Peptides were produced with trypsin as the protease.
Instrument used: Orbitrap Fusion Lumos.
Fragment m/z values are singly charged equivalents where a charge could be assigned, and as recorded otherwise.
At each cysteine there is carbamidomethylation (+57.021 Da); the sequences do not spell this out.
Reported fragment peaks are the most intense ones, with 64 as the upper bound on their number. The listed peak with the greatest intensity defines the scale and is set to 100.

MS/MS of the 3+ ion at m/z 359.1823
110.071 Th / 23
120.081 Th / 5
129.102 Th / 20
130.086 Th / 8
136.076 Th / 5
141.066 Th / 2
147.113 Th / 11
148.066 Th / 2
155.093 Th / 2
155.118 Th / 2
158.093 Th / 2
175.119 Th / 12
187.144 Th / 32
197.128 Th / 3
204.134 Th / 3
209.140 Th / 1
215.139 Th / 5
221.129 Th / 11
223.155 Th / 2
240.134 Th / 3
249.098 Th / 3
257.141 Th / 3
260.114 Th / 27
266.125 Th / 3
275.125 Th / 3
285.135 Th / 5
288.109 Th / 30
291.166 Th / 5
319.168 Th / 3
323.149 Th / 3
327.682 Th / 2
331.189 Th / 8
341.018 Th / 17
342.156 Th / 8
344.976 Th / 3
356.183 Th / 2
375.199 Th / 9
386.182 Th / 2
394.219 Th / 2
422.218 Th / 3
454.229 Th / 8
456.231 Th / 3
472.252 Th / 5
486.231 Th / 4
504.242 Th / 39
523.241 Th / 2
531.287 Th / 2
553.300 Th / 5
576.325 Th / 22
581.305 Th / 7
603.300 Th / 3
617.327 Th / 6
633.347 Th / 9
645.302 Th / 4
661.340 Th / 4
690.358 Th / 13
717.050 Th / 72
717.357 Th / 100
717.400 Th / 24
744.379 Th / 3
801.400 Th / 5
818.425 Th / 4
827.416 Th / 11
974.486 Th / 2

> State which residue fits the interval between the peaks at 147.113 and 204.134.
The gap comes to 57.021. The residue that fits is glycine (G), residue mass 57.021.

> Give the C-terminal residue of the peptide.
That is lysine (K).

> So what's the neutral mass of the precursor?
The value is 1074.525 Da, the product of (m/z − 1.00728) and 3.

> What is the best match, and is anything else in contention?
TFHHVYSGK
Assignment confidence: 0.99

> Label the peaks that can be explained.
110.071 imm H | 120.081 imm F | 129.102 y1-H2O | 130.086 y1-NH3 | 136.076 imm Y | 147.113 y1 | 204.134 y2 | 221.129 a2 | 291.166 y3 | 386.182 b3 | 454.229 y4 | 523.241 b4 | 553.300 y5 | 690.358 y6 | 827.416 y7 | 974.486 y8

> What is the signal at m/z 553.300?
For m/z 553.300, the assignment is y5: the last 5 residues (VYSGK), charge 1+.

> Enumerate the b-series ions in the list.
b3 and b4.

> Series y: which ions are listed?
y1, y2, y3, y4, y5, y6, y7 and y8.